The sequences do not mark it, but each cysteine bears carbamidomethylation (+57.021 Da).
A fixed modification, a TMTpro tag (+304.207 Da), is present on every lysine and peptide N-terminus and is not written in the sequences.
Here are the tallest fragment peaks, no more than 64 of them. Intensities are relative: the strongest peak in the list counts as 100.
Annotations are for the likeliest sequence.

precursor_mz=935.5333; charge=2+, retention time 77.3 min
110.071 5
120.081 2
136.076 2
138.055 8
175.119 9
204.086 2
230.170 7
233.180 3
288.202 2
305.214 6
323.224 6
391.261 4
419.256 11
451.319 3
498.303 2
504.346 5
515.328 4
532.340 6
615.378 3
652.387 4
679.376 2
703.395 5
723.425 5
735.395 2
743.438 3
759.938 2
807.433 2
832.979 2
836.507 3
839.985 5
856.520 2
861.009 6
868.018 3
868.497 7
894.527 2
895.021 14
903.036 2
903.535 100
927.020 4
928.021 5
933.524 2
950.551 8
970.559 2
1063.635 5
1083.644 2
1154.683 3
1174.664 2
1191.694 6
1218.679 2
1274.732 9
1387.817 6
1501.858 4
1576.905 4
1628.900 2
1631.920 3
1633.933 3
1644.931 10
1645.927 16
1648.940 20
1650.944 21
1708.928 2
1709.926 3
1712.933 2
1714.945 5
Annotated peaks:
imm(H)	110.071
y1	175.119
y2	288.202
tag ion	305.214
a1	391.261
b1	419.256
y4-NH3	498.303
a2	504.346
y4	515.328
b2	532.340
b3-CH4SO	615.378
y5	652.387
b3	679.376
y6	723.425
b10^2	735.395
b4-CH4SO	743.438
b4	807.433
y7	836.507
b5-CH4SO	856.520
prec-CH4SO^2	903.535
prec-NH3^2	927.020
y8-NH3	933.524
y8	950.551
b6-CH4SO	970.559
y9	1063.635
b7-CH4SO	1083.644
b8-CH4SO	1154.683
y10-NH3	1174.664
y10	1191.694
b8	1218.679
y11-CH4SO	1274.732
y12-CH4SO	1387.817
Suggested sequence: NLM[Oxidation]QLNLAHNILR (prob. 0.99)
Modified residues: oxidation on M3
Theoretical neutral mass: 1869.0579 Da
Share of listed intensity explained: 56%
Bond coverage: 12 of 12
Protein match: Prolargin (PRELP, P51888)
Residues: 222-234

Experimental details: Organism of origin: Homo sapiens. enzyme=trypsin. Recorded with HCD fragmentation (instrument: Orbitrap Exploris 480).